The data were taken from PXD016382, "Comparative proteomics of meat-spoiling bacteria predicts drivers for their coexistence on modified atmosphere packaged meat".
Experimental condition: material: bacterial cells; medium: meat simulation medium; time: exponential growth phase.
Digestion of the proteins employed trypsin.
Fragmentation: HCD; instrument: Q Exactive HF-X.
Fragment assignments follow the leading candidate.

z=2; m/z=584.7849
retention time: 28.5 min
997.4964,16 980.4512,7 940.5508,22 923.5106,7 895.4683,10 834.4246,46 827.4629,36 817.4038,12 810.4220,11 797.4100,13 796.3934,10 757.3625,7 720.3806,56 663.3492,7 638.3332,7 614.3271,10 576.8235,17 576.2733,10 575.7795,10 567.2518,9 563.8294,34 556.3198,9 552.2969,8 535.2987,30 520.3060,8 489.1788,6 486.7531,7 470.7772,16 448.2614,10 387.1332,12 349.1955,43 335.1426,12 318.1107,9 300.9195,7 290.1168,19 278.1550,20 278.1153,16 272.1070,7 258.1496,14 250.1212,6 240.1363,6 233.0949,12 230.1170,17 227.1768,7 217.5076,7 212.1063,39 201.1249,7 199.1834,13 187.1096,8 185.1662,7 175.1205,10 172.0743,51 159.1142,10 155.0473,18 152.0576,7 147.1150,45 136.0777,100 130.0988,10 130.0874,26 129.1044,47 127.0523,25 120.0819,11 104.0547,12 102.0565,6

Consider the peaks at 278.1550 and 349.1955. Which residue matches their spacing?
Peak-to-peak difference 71.0405; matches alanine (A), residue mass 71.0371.

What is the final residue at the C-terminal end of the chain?
K, lysine.

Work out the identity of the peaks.
147.1150 → y_1
278.1550 → y_2
349.1955 → y_3
448.2614 → y_4
535.2987 → y_5
720.3806 → y_7
834.4246 → y_8
997.4964 → y_9
172.0743 → b_2
335.1426 → b_3
129.1044 → y_1-H2O
130.0874 → y_1-NH3
817.4038 → y_8-NH3
155.0473 → b_2-NH3
318.1107 → b_3-NH3
489.1788 → b_5-NH3
575.7795 → p-H2O 2+
576.2733 → p-NH3 2+
159.1142 → internal-SV-CO
187.1096 → internal-SV
240.1363 → internal-SVA-H2O
250.1212 → internal-NY-CO
258.1496 → internal-SVA
278.1153 → internal-NY
104.0547 → imm. M
136.0777 → imm. Y

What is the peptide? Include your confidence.
GNYNGQSVAMK
How sure: 0.99

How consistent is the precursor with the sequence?
Computed m/z 584.7744, giving +17.9 ppm error.

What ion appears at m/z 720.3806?
The ion at m/z 720.3806 is y_7, corresponding to the last 7 residues (GQSVAMK), charge 1+.

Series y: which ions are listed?
y1, y2, y3, y4, y5, y7, y8 and y9.

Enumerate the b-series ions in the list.
b2 and b3.